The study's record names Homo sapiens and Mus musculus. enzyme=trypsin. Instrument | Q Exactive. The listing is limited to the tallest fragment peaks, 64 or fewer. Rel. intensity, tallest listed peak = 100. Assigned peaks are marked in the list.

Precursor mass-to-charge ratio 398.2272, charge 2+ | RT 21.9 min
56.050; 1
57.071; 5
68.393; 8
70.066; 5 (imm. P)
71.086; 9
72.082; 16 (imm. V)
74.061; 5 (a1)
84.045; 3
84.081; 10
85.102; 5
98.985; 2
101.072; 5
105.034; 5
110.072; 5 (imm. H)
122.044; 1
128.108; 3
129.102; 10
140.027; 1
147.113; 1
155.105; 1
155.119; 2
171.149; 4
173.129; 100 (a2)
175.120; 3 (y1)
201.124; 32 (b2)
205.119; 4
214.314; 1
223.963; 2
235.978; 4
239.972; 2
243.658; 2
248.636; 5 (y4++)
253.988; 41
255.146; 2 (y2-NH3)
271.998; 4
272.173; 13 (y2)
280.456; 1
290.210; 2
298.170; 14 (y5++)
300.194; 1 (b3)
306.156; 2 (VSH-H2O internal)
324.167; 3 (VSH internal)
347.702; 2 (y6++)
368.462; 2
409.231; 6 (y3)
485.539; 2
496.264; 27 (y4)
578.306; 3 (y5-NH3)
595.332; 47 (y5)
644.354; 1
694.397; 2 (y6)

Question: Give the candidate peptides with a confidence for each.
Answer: TVVSHPR
P(correct): 99%